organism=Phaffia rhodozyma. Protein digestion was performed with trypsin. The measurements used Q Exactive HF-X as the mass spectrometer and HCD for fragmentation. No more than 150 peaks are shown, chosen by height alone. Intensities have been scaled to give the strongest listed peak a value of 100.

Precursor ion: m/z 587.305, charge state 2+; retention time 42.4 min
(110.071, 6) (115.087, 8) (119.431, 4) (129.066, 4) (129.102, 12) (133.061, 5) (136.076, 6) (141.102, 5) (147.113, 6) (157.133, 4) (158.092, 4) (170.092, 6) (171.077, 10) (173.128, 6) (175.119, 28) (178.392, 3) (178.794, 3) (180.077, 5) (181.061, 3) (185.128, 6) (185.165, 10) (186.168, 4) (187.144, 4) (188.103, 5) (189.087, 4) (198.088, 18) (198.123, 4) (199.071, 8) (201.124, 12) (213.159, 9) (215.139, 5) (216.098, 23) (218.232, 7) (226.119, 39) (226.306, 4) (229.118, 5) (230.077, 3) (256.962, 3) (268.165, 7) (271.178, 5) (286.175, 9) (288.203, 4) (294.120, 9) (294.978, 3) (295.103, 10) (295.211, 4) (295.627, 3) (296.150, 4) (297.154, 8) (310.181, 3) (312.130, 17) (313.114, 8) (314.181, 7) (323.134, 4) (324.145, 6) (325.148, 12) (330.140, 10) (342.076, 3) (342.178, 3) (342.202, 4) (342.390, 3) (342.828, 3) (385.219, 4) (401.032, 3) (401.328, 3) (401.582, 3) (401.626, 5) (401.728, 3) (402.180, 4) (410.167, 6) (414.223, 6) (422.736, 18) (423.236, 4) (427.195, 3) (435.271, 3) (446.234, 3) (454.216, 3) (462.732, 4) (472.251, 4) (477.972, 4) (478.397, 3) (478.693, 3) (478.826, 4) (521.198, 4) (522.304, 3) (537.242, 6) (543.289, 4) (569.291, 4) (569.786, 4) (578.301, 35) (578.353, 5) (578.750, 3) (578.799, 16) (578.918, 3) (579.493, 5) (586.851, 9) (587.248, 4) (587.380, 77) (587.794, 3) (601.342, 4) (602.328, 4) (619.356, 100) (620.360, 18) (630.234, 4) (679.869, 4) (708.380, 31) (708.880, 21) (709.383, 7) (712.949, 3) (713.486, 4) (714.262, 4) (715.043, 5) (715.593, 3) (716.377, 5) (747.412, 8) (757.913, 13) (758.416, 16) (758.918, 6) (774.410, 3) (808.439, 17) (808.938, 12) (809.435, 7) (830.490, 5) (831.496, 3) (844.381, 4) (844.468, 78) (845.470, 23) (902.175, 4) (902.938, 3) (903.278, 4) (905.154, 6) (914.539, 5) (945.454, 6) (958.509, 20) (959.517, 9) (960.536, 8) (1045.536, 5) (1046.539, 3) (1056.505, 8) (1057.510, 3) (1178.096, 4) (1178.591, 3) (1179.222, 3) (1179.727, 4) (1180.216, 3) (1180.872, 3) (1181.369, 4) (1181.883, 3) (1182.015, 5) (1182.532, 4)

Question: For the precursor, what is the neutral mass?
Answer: First m/z − 1.00728, then × 2: 1172.595 Da.

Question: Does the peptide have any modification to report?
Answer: No, none to report.

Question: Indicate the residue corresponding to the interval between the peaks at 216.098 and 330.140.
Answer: The gap comes to 114.042. The residue that fits is asparagine (N), residue mass 114.043.

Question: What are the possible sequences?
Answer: QSNPQPSFIR (near certain, 99%)

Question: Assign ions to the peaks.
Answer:
619.356: y5
844.468: y7
226.119: PQ internal
578.301: parent-H2O 2+
175.119: y1
845.470: y7 isotope
216.098: b2
958.509: y8
620.360: y5 isotope
422.736: y7 2+
198.088: b2-H2O
312.130: b3-H2O
578.799: parent-H2O 2+ isotope
330.140: b3
959.517: y8 isotope
747.412: y6
199.071: b2-NH3
313.114: b3-NH3
410.167: b4-NH3
537.242: b5-H2O
414.223: y7-NH3 2+
1045.536: y9
188.103: a2
271.178: y2-NH3
423.236: y7 2+ isotope
288.203: y2
198.123: PQ-CO internal
601.342: y5-H2O
602.328: y5-NH3
158.092: y1-NH3
1046.539: y9 isotope
427.195: b4
522.304: y4
310.181: y5 2+
435.271: y3

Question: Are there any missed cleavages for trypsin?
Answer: No.